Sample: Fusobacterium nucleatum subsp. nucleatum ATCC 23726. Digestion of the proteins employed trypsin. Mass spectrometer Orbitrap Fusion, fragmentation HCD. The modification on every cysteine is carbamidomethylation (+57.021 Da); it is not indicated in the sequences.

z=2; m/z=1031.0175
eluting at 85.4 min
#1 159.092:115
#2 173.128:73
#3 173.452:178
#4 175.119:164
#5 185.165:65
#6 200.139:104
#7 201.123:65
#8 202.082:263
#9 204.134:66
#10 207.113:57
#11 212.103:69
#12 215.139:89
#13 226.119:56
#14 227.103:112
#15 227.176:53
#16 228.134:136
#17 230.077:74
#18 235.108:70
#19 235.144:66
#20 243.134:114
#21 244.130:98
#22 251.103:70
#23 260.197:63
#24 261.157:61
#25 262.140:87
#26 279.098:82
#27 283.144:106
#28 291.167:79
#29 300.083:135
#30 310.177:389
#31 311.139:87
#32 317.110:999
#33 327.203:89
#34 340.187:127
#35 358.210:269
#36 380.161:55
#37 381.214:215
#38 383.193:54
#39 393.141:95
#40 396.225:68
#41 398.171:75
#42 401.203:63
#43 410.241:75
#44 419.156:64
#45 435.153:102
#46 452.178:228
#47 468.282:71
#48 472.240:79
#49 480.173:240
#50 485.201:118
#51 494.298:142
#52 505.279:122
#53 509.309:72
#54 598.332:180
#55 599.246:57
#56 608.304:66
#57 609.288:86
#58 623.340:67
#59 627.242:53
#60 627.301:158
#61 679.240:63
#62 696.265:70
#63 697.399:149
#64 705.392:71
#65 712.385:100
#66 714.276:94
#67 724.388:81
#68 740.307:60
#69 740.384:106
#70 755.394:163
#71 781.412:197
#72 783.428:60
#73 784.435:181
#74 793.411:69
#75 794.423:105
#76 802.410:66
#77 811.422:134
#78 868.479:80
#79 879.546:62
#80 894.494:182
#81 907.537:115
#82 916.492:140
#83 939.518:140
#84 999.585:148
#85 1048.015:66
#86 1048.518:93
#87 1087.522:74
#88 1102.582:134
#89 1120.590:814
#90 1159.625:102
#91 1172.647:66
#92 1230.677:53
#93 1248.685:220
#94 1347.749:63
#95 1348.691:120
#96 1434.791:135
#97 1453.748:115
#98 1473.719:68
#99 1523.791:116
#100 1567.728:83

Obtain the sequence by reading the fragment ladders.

The precursor is at m/z 1031.0175, its charge is 2+, and its neutral mass is 2060.020 Da.

We read the y series from the C-terminus, starting from water plus a proton (19.018):
y2 310.177: +291.159 = perhaps K + Y (order unknown)
y3 381.214: +71.037 = A
y4 494.298: +113.084 = L/I
y5 623.340: +129.042 = E
y6 724.388: +101.048 = T
y7 781.412: +57.024 = G
y8 894.494: +113.082 = L/I
y10 1120.590: +226.096 = perhaps E + P (order unknown)
y11 1248.685: +128.095 = K
y12 1347.749: +99.064 = V
y13 1434.791: +87.042 = S
The gap from the last y ion to the whole peptide (MH+) is 626.24, which corresponds to a gap (residues unknown)

Start at 1.007 (a proton) and follow the b series from the N-terminus:
b2 202.082: +201.075 = perhaps N + S (order unknown)
b3 317.110: +115.028 = D
b4 480.173: +163.063 = Y
b5 627.242: +147.069 = F
b6 714.276: +87.034 = S
b? 1567.728: +853.452 = a gap (residues unknown)

These steps get as far as [gap 201.075]DYFSVK[gap 226.096]LGTELA[gap 291.159], leaving the gaps open. Any L could be I.

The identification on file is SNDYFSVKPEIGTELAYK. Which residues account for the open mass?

- SN: calculated 201.075, observed 201.075
- PE: calculated 226.095, observed 226.096
- YK: calculated 291.158, observed 291.159
The whole peptide comes to 2060.010 Da, against 2060.020 measured.

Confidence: 99%
Peak annotations: 317.110: b3+; 1120.590: y10+; 310.177: y2+; 202.082: b2+; 480.173: b4+; 452.178: a4+; 1248.685: y11+; 381.214: y3+; 781.412: y7+; 894.494: y8+; 627.301: int. PEIGTE; 494.298: y4+; 1434.791: y13+; 300.083: b3-NH3+; 1102.582: y10-H2O+; 340.187: int. PEI; 393.141: int. NDY; 714.276: b6+; 1567.728: b14+; 724.388: y6+; 398.171: int. YFS; 468.282: int. KPEI; 696.265: b6-H2O+; 623.340: y5+; 401.203: int. EIGT; 1347.749: y12+; 599.246: a5+; 380.161: int. YFS-H2O; 627.242: b5+; 1230.677: y11-H2O+